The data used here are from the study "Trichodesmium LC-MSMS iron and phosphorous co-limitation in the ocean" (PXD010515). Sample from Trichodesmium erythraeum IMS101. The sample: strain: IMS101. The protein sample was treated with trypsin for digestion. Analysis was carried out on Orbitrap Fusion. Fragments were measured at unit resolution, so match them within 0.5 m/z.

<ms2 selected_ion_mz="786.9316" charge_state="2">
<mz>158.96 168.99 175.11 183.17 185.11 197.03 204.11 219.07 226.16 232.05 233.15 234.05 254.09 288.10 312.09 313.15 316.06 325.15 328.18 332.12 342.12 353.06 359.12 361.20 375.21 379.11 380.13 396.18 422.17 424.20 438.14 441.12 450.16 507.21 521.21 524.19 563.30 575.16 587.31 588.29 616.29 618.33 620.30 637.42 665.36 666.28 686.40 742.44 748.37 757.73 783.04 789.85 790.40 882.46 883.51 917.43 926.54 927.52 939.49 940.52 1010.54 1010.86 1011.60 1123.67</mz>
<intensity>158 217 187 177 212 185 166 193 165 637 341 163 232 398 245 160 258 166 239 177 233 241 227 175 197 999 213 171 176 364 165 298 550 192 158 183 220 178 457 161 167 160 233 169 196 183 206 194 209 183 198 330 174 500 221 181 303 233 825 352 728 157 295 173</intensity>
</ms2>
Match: AC(+57.02)FAIAGPVVNNIVK, 0.99
Modifications: carbamidomethylation on C2; Chemical formula: C71H117N19O19S; Theoretical neutral mass: 1571.8494 Da; Share of listed intensity explained: 42%; Cleavages seen: 9 of 14; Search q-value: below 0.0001; Source protein: Glucokinase (glk, Q117X6); Protein's organism: Trichodesmium erythraeum; Measured neutral mass: 1571.849 Da
Ion assignments:
204.11: a2
232.05: b2
359.12: y3
379.11: b3
380.13: b3 13C
422.17: a4
450.16: b4
563.30: b5
587.31: y5
588.29: y5 13C
616.29: b6-H2O
686.40: y6
882.46: y8
883.51: y8 13C
939.49: y9
940.52: y9 13C
1010.54: y10
1123.67: y11